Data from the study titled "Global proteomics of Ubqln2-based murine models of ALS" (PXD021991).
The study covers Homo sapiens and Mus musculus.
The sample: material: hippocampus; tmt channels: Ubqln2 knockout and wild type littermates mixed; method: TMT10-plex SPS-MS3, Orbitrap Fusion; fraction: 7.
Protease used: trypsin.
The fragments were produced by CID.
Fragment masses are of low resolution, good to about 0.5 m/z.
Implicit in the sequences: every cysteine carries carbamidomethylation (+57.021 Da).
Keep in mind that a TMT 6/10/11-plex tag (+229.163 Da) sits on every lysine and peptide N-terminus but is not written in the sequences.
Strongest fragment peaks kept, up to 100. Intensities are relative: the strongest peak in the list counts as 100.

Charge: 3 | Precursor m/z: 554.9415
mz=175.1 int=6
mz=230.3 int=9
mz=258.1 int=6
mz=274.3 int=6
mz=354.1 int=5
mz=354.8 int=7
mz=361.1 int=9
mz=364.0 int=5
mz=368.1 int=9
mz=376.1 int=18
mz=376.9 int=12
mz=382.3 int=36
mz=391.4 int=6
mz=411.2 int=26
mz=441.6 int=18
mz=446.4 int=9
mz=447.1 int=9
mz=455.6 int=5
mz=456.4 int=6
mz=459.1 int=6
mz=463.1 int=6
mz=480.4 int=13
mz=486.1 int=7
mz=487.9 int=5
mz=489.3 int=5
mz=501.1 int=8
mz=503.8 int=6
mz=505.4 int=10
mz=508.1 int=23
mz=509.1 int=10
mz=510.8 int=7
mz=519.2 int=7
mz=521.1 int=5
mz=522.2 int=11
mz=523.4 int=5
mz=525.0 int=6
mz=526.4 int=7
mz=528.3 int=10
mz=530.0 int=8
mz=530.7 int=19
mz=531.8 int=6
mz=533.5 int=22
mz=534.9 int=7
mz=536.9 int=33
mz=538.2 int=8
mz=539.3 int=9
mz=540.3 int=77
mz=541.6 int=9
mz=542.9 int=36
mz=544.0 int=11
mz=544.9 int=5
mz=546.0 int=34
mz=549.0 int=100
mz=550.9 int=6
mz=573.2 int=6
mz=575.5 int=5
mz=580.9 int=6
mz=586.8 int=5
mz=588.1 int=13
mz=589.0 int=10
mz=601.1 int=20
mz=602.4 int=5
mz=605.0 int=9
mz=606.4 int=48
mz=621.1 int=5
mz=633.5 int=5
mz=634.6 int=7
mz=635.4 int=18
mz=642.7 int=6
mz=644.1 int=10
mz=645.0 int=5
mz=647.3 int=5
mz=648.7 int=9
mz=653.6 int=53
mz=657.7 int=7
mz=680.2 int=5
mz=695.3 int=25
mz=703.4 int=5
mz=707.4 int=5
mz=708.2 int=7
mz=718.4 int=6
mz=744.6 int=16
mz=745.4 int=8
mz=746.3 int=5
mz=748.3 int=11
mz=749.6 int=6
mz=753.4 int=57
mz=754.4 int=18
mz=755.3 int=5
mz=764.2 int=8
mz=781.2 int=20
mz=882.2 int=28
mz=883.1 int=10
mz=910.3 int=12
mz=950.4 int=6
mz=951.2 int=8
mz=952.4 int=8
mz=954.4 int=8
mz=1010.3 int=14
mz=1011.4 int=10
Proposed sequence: ECSFEQLEHVR
Probability correct: 99%
Mods: only the fixed ones | Molecular formula: C68[13C]4H112N19[15N]O23S | Calculated monoisotopic mass: 1661.8034 Da | Precursor mass error: -0.5 ppm | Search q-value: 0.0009
Fragment matches: y1 175.1; y2 274.3; y9+++ or y6-H2O++ 382.3; y6++ 391.4; y3 411.2; b5++ 441.6; b2 519.2; y4-H2O 522.2; y4-H2O iso1 523.4; y4 540.3; precursor-H2O+++ 549.0; b3 606.4; y5 653.6; b9++ 695.3; b4 753.4; b4 iso1 754.4; b6 1010.3; b6 iso1 1011.4